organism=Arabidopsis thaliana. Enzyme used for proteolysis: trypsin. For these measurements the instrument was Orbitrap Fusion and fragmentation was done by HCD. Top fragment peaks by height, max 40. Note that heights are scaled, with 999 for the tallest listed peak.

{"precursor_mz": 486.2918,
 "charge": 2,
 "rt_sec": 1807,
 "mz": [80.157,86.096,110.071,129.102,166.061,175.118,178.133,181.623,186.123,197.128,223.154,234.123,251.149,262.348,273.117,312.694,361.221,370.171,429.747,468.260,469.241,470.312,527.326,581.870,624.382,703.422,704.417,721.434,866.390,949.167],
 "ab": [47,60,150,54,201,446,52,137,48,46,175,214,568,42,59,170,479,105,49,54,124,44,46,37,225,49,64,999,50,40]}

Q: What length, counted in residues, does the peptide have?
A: Its length is 9 residues.

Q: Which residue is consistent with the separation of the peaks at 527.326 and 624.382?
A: The gap is 97.056, which matches proline (P), residue mass 97.053.

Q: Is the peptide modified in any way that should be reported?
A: None.

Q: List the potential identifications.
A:
1) LHPPGPVVR, 0.99

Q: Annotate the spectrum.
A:
721.434 → y7
251.149 → b2
361.221 → y7++
175.118 → y1
624.382 → y6
223.154 → a2
312.694 → y6++
110.071 → immonium H
704.417 → y7-NH3
86.096 → immonium L/I
429.747 → y8++
527.326 → y5
197.128 → int PV
470.312 → y4

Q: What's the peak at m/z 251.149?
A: m/z 251.149 represents b2, namely the first 2 residues (LH), charge 1+.